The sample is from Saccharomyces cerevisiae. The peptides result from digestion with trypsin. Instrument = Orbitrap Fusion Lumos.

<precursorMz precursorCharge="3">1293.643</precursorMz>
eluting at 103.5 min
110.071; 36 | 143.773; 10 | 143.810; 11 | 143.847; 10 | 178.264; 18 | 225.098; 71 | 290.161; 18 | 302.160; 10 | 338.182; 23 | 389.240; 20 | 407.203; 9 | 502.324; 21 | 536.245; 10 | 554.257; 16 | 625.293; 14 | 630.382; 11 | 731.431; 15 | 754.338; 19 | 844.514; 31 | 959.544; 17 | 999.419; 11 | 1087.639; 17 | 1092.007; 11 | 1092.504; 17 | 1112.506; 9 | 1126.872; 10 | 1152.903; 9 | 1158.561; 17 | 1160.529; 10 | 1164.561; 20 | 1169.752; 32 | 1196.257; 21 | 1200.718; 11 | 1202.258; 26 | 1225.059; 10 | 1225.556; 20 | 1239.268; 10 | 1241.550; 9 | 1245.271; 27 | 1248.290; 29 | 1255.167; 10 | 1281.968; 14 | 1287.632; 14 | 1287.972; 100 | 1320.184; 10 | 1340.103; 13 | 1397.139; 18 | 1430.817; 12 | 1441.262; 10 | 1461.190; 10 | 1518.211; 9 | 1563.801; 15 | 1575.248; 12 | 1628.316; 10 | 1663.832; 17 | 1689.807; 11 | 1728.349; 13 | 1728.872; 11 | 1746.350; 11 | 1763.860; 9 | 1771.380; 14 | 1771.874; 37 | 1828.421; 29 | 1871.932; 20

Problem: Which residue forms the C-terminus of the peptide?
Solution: K, that is, lysine.

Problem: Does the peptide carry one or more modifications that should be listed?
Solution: Modifications to report: none.

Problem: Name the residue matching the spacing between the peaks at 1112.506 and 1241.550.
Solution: The gap equals 129.044 and corresponds to glutamate (E), which has a residue mass of 129.043.

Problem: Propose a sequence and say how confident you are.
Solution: HSISEAENMLEELRGQQTEHETEIKDLTQLLEK 0.99

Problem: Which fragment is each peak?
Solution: imm(H) (110.071), b(2) (225.098), b(3) (338.182), y(3) (389.240), b(4)-H2O (407.203), y(4) (502.324), b(5)-H2O (536.245), b(5) (554.257), b(6) (625.293), y(5) (630.382), y(6) (731.431), b(7) (754.338), y(7) (844.514), y(8) (959.544), b(9) (999.419), y(9) (1087.639), b(19)++ (1092.007), b(19)++ M+1 (1092.504), b(10) (1112.506), b(20)++ (1160.529), y(10) (1200.718), b(21)++ (1225.059), b(21)++ M+1 (1225.556), b(11) (1241.550), y(21)++ (1255.167), parent-H2O+++ (1287.632), parent-NH3+++ (1287.972), b(23)++ (1340.103), y(12) (1430.817), b(26)++ (1518.211), y(30)++ (1771.380), y(30)++ M+1 (1771.874)

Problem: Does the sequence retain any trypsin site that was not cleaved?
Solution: Yes; the enzyme missed 2, after R14 and K25.